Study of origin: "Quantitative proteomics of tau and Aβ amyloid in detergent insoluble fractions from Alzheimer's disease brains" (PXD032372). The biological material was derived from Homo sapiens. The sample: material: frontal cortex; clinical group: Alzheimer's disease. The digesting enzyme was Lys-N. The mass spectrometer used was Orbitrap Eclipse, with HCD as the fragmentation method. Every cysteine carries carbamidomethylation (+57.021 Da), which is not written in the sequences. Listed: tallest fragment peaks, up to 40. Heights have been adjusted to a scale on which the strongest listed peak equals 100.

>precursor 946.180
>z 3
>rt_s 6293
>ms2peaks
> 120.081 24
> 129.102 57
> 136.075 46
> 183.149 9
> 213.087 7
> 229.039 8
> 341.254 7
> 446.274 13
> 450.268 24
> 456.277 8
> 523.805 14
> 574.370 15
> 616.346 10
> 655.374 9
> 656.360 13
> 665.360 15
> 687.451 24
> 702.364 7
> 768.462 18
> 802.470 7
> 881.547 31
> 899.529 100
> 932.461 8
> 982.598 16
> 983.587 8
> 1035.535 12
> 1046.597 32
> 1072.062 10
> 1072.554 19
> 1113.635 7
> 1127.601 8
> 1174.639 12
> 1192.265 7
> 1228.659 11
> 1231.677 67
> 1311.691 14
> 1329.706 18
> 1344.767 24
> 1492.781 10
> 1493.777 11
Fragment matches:
y4	446.274
y5	574.370
y6	687.451
y7	802.470
y8	899.529
y8++	450.268
y9	1046.597
y9++	523.805
y10	1174.639
y11	1231.677
y11++	616.346
y12	1344.767
b3	341.254
b4	456.277
b6	655.374
b7	768.462
b8	881.547
b9	982.598
b10	1113.635
b11	1228.659
b12	1329.706
b12++	665.360
b13	1492.781
b12-H2O	1311.691
b12-H2O++	656.360
int. PD	213.087
imm. F	120.081
imm. Y	136.075
b13 isotope	1493.777
Match: KLVDQALLTMDTYLGQFPDIKSRIA 0.99
Modifications: none
Elemental formula: C128H210N32O38S